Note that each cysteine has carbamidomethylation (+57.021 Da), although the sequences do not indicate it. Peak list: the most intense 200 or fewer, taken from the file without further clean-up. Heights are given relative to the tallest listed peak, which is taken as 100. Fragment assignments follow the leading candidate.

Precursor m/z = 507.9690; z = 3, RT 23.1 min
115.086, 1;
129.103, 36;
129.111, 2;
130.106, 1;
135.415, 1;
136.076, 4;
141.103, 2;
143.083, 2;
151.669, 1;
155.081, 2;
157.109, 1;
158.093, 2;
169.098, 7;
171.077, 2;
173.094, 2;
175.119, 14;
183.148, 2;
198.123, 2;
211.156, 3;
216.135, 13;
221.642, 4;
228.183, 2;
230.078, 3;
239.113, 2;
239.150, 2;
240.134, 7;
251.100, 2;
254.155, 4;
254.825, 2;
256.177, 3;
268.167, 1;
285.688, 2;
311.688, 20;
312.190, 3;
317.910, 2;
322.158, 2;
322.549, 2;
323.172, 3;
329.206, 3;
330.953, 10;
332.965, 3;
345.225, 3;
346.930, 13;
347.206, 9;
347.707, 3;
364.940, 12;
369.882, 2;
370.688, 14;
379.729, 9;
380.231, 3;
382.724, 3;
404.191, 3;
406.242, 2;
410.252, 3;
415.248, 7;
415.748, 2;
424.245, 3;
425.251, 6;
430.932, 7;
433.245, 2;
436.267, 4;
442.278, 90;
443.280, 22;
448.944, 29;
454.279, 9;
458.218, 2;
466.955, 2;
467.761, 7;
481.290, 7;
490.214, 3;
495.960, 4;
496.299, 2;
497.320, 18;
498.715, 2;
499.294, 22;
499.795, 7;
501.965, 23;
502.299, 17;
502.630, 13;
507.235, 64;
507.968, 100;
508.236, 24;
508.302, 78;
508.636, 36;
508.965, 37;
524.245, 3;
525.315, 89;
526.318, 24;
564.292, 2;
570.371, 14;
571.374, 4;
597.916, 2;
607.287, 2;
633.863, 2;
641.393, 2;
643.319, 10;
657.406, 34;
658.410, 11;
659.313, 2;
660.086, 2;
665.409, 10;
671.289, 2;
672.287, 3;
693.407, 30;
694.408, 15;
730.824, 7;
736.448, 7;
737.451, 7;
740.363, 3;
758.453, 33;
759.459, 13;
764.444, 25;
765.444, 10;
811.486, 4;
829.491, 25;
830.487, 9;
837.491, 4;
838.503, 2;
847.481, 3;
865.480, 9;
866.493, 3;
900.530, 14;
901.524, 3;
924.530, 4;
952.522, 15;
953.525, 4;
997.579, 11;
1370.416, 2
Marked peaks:
mz,ion
175.119,y1 +R
345.225,y3 +GL
442.278,y4 +P
221.642,y4 2+
570.371,y5 +K
285.688,y5 2+
657.406,y6 +S
329.206,y6 2+
758.453,y7 +T
379.729,y7 2+
829.491,y8 +A
415.248,y8 2+
900.530,y9 +A
997.579,y10 +P
499.294,y10 2+
633.863,y13 2+ +PTA
256.177,b2 +RV
454.279,b4 +PT
525.315,b5 +A
311.688,b6 2+ +P
693.407,b7 +A
347.206,b7 2+
764.444,b8 +A
382.724,b8 2+
433.245,b9 2+ +T
952.522,b10 +S
157.109,y1-H2O
158.093,y1-NH3
425.251,y4-NH3
811.486,y8-H2O
406.242,y8-H2O 2+
239.150,b2-NH3
436.267,b4-H2O
254.155,b5-H2O 2+
847.481,b9-H2O
424.245,b9-H2O 2+
467.761,b10-H2O 2+
129.111,a1
228.183,a2
497.320,a5
665.409,a7
736.448,a8
924.530,a10
501.965,p-H2O 3+
507.968,p 3+
115.086,internal AA-CO
141.103,internal AP-CO
143.083,internal AA
155.081,internal PG
169.098,internal AP
198.123,internal SK-H2O
216.135,internal SK
240.134,internal APA
268.167,internal PGL
312.190,b6 2+ iso1
347.707,b7 2+ iso1
380.231,y7 2+ iso1
415.748,y8 2+ iso1
443.280,y4 iso1
499.795,y10 2+ iso1
502.299,p-H2O 3+ iso1
502.630,p-H2O 3+ iso2
508.302,p 3+ iso1
508.636,p 3+ iso2
508.965,p 3+ iso3
526.318,b5 iso1
571.374,y5 iso1
658.410,y6 iso1
694.408,b7 iso1
759.459,y7 iso1
765.444,b8 iso1
830.487,y8 iso1
953.525,b10 iso1
Interpretation: RVPTAPAATSKPGLR
Probability: 99%
Modified residues: none
Formula: C66H116N22O19
Calculated mass: 1520.8787 Da
Backbone bonds with an ion: 11 of 14
Protein: G2/mitotic-specific cyclin-B1 (CCNB1, P14635)
Residues: 26-40
Taxon: Homo sapiens
Measured neutral mass: 1520.885 Da

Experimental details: Sample source (organism): Homo sapiens. Digestion: trypsin. The peptide ions were fragmented by HCD.